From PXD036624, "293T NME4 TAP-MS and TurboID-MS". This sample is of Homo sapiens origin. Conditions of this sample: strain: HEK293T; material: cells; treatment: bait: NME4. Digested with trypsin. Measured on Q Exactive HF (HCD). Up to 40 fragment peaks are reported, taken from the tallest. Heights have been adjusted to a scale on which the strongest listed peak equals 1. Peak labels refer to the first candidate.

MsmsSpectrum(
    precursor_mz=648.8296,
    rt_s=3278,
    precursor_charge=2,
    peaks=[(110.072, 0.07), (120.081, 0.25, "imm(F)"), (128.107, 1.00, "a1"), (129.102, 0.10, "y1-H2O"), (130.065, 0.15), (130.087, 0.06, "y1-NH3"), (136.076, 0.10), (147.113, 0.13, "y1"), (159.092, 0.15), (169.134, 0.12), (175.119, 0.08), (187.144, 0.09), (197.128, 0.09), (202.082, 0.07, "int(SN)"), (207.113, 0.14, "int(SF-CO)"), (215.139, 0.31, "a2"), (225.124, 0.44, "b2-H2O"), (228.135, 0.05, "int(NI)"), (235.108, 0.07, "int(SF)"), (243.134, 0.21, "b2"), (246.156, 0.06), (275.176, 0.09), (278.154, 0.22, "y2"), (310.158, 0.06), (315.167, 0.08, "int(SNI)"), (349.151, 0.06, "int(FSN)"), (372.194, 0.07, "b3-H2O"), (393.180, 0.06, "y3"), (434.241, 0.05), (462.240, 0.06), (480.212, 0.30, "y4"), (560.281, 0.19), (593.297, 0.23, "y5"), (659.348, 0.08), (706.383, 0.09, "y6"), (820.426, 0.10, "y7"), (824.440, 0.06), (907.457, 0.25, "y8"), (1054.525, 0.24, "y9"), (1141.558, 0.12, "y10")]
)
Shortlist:
1. (+42.01)-ISFSNIISDMK [85%]
2. something else [15%]
Modifications: acetylation on the N-terminus | Formula: C57H93N13O19S | Theoretical neutral mass: 1295.6431 Da | Mass error: +1.2 ppm | Organism: Homo sapiens | Neutral mass: 1295.645 Da | Residues the ladder does not order: none